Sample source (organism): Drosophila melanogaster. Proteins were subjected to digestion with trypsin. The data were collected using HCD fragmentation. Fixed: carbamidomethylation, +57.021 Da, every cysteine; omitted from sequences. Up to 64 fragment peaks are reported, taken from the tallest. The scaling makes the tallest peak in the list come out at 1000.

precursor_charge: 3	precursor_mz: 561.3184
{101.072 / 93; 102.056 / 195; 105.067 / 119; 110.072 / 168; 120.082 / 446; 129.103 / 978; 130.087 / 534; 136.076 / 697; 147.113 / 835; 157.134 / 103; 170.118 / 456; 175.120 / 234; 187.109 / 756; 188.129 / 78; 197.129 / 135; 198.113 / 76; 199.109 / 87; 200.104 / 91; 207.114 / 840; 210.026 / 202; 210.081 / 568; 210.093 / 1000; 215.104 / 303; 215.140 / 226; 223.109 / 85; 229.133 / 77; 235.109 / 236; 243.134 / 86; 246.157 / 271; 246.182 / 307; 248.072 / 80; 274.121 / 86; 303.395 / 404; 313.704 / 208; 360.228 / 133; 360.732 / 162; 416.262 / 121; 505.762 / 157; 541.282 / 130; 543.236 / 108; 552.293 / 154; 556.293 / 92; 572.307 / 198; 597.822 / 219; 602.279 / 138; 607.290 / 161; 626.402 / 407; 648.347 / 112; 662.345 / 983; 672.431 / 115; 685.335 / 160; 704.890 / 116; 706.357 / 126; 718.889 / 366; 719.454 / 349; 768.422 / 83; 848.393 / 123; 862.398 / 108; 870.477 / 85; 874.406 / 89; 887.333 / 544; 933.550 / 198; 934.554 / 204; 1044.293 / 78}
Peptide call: RGTRPVNNDALEIVK, 0.90
Chemical formula: C71H124N24O23; Mass error: +3.7 ppm; Bonds covered: 6 of 14; Protein match: Trifunctional enzyme subunit alpha, mitochondrial (Mtpalpha, Q9V397); Measured neutral mass: 1680.933 Da; Residues the ladder does not order: R1-D9
Peaks accounted for: 102.06 (imm(E)), 129.10 (y1-H2O), 130.09 (y1-NH3), 147.11 (y1), 246.18 (y2), 505.76 (b9^2), 541.28 (b10^2), 597.82 (b11^2), 662.35 (b12^2), 672.43 (y6), 718.89 (b13^2), 768.42 (b14^2)